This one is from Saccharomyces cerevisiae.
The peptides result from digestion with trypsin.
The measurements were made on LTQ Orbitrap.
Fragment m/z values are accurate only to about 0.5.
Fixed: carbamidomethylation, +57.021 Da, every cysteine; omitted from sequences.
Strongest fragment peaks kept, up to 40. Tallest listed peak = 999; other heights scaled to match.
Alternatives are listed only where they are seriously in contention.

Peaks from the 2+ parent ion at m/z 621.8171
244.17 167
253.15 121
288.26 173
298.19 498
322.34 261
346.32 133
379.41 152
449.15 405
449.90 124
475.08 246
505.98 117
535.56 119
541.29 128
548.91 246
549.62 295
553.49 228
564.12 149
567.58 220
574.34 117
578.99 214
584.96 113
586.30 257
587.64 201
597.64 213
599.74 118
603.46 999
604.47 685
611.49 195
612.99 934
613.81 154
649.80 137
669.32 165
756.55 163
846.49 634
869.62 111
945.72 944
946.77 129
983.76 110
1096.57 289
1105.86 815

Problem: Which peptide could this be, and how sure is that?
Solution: HCVNSASLNLK
Probability correct: 0.99

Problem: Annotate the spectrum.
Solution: [(298.19, "b2"), (548.91, "b10^2+"), (553.49, "y10^2+"), (574.34, "y5"), (612.99, "parent-18^2+"), (669.32, "b6"), (756.55, "b7"), (846.49, "y8"), (869.62, "b8"), (945.72, "y9"), (946.77, "y9 iso1"), (1096.57, "b10"), (1105.86, "y10")]

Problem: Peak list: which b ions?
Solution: b2, b6, b7, b8 and b10.

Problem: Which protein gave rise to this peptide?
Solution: Peptide methionine sulfoxide reductase 2 (MXR2, P25566), residues 156 to 166.